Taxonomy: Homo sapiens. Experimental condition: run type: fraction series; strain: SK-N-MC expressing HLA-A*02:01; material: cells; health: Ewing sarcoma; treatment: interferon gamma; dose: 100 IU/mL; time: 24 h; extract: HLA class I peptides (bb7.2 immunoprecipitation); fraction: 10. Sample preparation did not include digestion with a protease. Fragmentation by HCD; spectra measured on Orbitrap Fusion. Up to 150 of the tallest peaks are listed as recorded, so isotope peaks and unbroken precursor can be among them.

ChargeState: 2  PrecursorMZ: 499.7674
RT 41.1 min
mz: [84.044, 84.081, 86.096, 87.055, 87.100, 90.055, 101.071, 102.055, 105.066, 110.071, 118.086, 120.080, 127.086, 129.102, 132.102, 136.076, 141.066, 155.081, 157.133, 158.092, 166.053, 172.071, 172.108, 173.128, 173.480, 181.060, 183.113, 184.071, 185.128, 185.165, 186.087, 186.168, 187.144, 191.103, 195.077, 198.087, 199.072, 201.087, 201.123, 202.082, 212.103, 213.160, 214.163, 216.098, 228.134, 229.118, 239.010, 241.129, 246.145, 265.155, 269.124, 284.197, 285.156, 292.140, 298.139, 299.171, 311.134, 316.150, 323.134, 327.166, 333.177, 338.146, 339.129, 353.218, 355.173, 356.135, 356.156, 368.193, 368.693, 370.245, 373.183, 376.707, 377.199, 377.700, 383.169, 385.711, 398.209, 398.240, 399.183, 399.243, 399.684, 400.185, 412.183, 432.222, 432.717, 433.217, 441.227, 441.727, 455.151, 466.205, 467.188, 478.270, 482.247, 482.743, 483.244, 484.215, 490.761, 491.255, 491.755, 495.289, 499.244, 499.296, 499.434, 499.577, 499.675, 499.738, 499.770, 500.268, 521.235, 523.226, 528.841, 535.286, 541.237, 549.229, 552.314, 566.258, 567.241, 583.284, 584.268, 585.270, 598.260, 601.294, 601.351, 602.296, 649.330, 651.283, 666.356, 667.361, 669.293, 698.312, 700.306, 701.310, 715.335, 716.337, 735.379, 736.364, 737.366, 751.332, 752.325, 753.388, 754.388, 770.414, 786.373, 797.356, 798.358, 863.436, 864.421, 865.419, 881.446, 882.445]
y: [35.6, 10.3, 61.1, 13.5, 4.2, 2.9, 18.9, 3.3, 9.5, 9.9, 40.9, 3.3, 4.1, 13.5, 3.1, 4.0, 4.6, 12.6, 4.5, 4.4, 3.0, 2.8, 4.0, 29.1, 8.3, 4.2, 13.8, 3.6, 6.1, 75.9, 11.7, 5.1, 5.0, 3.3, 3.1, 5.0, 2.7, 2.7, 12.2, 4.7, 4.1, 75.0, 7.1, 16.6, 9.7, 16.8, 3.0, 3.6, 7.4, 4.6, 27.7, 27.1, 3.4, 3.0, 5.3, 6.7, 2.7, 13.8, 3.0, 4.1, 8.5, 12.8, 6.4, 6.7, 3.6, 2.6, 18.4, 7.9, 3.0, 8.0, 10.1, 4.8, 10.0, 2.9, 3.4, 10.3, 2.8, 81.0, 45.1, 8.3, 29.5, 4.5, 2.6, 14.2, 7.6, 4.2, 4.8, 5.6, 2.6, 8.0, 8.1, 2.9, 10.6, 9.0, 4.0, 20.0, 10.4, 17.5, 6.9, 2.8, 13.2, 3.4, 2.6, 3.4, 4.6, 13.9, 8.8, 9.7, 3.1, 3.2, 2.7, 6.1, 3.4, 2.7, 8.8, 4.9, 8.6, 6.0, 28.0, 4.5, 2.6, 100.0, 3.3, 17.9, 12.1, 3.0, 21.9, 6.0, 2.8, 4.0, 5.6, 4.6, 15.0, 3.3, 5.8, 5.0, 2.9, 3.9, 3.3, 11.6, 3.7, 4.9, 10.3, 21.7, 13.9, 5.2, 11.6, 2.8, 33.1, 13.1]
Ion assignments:
- Imm-Q-NH3, 84.044
- Imm-L/I, 86.096
- Imm-N, 87.055
- Imm-L/I M+1, 87.100
- Imm-Q, 101.071
- y1, 118.086
- int. PG-CO, 127.086
- int. PG, 155.081
- int. LA-CO, 157.133
- int. AN-CO, 158.092
- int. GN, 172.071
- int. NS-H2O, 184.071
- int. LA, 185.128
- a2, 185.165
- int. AN, 186.087
- a2 M+1, 186.168
- int. SQ-H2O, 198.087
- int. NS, 202.082
- int. NP, 212.103
- b2, 213.160
- b2 M+1, 214.163
- int. SQ, 216.098
- y2-H2O, 228.134
- y2-NH3, 229.118
- y2, 246.145
- int. NPG, 269.124
- b3, 284.197
- int. LAN, 299.171
- y3-NH3, 316.150
- y3, 333.177
- int. PGNS, 356.156
- a4, 370.245
- int. NPGN, 383.169
- b4, 398.240
- b4 M+1, 399.243
- b5-NH3, 478.270
- int. PGNSQ, 484.215
- parent-H2O++, 490.761
- parent-NH3++, 491.255
- parent-NH3++ M+1, 491.755
- b5, 495.289
- parent++, 499.770
- parent++ M+1, 500.268
- b6-NH3, 535.286
- b6, 552.314
- y6-H2O, 583.284
- y6-NH3, 584.268
- y6-NH3 M+1, 585.270
- y6, 601.294
- y6 M+1, 602.296
- b7-NH3, 649.330
- b7, 666.356
- b7 M+1, 667.361
- y7-NH3, 698.312
- y7, 715.335
- y7 M+1, 716.337
- b8-H2O, 735.379
- b8-NH3, 736.364
- b8-NH3 M+1, 737.366
- b8, 753.388
- b8 M+1, 754.388
- y8, 786.373
- b9-H2O, 863.436
- b9-NH3, 864.421
- b9-NH3 M+1, 865.419
- b9, 881.446
- b9 M+1, 882.445
Proposed peptide: VLANPGNSQV
Confidence: very strong, 99%
Elemental formula: C42H71N13O15
Calculated mass: 997.5193 Da
Mass error: +1.0 ppm
Share of listed intensity explained: 65%
Bonds covered: 8 of 9
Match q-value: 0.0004
Protein's organism: Homo sapiens